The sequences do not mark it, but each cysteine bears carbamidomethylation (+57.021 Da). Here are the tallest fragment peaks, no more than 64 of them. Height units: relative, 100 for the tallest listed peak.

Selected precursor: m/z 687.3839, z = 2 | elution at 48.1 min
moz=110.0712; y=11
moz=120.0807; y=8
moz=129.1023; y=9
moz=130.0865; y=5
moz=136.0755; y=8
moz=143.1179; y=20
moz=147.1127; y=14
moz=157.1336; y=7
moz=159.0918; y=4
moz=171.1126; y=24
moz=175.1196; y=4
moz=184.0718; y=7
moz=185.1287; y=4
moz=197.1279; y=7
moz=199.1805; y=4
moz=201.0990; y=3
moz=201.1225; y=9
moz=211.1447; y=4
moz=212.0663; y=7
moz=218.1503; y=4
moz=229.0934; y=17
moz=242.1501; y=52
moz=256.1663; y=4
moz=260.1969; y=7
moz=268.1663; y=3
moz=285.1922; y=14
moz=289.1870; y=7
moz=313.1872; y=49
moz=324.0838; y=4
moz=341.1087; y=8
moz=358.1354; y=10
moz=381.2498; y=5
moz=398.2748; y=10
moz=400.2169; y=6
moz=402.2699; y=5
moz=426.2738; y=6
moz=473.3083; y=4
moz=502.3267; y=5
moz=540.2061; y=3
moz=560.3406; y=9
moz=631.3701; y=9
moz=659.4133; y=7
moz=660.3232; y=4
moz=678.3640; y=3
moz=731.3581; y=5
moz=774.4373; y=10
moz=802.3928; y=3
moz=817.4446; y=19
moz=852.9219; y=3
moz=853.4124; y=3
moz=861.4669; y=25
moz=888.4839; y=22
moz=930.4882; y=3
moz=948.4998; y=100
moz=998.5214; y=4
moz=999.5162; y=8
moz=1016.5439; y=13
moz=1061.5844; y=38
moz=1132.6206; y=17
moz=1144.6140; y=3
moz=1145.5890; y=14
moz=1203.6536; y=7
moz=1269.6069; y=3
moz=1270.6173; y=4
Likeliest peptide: GLAAISSDVSALAAK
Assignment confidence: very high
Molecular formula: C59H104N16O21
Measured neutral mass: 1372.753 Da
Residues the ladder does not order: G1-L2
Annotated peaks: {"y1-H2O": 129.1023, "y1-NH3": 130.0865, "a2": 143.1179, "y1": 147.1127, "int. LA-CO": 157.1336, "b2": 171.1126, "int. LA": 185.1287, "y2-NH3": 201.1225, "y2": 218.1503, "b3": 242.1501, "int. LAA": 256.1663, "a4": 285.1922, "y3": 289.1870, "b4": 313.1872, "a5": 398.2748, "y4": 402.2699, "b5": 426.2738, "y5": 473.3083, "y6": 560.3406, "y7": 659.4133, "y8": 774.4373, "y9": 861.4669, "y10-H2O": 930.4882, "y10": 948.4998, "y11": 1061.5844, "y12": 1132.6206, "y13": 1203.6536}
Likely also present: NNEQAWEEILK, charge 2, m/z 687.34; its peaks: b2 229.0934, y2 260.1969, b3 358.1354, y4 502.3267, y5 631.3701, y6 817.4446, y7 888.4839, y8 1016.5439, y9 1145.5890

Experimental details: In terms of species, the sample is from Scophthalmus maximus. Sample details: material: liver lipid droplets; time: 48 hours post-injection; treatment: PBS injection (control). The protein sample was treated with trypsin for digestion. Acquisition details: instrument Q Exactive HF, fragmentation HCD.